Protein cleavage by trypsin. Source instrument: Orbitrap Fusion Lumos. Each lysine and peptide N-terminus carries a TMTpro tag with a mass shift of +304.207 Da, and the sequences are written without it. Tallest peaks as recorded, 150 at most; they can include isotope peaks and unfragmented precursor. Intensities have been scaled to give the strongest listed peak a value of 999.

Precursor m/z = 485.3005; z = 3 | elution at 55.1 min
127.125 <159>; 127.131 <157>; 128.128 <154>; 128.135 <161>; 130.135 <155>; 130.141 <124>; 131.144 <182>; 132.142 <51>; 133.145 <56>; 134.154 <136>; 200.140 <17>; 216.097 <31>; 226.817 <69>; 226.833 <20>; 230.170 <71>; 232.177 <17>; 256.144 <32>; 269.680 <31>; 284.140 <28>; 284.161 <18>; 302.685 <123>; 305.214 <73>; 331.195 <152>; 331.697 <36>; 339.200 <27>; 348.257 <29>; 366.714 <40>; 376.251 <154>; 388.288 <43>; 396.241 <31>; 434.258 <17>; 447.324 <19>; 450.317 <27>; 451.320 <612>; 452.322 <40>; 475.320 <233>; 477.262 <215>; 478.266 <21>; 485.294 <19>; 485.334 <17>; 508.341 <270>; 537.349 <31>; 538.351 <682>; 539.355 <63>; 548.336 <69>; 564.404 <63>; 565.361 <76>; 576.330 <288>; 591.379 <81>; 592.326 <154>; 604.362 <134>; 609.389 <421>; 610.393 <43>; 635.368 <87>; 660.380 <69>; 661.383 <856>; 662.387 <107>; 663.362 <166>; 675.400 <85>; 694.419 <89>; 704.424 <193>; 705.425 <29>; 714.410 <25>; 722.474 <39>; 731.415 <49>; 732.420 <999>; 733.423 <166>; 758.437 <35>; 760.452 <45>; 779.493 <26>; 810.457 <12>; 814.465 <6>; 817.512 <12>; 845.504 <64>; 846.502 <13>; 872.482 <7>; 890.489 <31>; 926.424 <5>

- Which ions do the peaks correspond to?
  451.320: y1, 538.351: y2, 269.680: y2²⁺, 609.389: y3, 722.474: y4, 376.251: b1, 475.320: b2, 604.362: b3, 661.383: b4, 732.420: b5, 845.504: b6, 591.379: y3-H2O, 714.410: b5-H2O, 348.257: a1, 447.324: a2, 704.424: a5, 817.512: a6, 305.214: intact tag, 127.125: reporter, 127.131: reporter, 128.128: reporter, 128.135: reporter, 130.135: reporter, 130.141: reporter, 131.144: reporter, 132.142: reporter, 133.145: reporter, 134.154: reporter, 452.322: y1 13C, 539.355: y2 13C, 610.393: y3 13C, 662.387: b4 13C, 705.425: a5 13C, 733.423: b5 13C, 846.502: b6 13C

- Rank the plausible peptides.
  AVEGALASK, firm